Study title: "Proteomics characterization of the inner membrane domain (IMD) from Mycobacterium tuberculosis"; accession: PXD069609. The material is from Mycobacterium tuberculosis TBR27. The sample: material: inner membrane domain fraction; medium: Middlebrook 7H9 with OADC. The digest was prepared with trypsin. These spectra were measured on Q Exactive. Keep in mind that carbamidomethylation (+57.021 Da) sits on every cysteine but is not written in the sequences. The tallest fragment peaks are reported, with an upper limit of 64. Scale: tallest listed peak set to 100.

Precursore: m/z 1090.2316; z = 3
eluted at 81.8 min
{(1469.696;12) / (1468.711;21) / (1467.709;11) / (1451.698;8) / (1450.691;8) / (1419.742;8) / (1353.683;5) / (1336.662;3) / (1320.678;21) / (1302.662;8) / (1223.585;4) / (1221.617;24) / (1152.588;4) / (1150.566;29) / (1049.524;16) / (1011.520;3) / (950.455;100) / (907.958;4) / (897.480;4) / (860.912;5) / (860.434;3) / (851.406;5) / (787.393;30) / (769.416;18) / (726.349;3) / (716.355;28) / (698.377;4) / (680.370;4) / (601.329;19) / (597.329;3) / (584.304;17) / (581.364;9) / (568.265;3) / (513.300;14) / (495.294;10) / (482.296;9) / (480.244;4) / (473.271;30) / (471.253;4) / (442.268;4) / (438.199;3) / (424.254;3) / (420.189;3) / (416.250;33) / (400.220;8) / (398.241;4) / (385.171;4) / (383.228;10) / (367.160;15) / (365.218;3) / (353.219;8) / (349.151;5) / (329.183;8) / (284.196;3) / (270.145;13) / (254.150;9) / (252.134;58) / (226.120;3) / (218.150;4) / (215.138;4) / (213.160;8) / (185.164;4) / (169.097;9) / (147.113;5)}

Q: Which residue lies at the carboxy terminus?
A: K = lysine.

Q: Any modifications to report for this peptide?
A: No.

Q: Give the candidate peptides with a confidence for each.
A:
  VIASAAANAQNNGGLDPATLVVATVYADQGPTAK (confident)

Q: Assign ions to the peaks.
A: 147.113 y1; 169.097 PA internal; 185.164 a2; 213.160 b2; 215.138 TL internal; 218.150 y2; 252.134 PAT-H2O internal; 270.145 PAT internal; 284.196 b3; 353.219 b4-H2O; 383.228 PATL internal; 385.171 DPAT internal; 398.241 y4-H2O; 416.250 y4; 424.254 b5-H2O; 442.268 b5; 473.271 y5; 482.296 PATLV internal; 495.294 b6-H2O; 513.300 b6; 581.364 PATLVV internal; 584.304 y6-NH3; 601.329 y6; 680.370 b8-H2O; 698.377 b8; 716.355 y7; 769.416 b9; 787.393 y8; 897.480 b10; 950.455 y9; 1011.520 b11; 1049.524 y10; 1150.566 y11; 1221.617 y12; 1302.662 y13-H2O; 1320.678 y13; 1419.742 y14; 1450.691 b16-NH3; 1451.698 b16-NH3 isotope; 1467.709 b16

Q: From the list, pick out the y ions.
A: y1, y2, y4, y5, y6, y7, y8, y9, y10, y11, y12, y13 and y14.

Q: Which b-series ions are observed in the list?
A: b2, b3, b5, b6, b8, b9, b10, b11 and b16.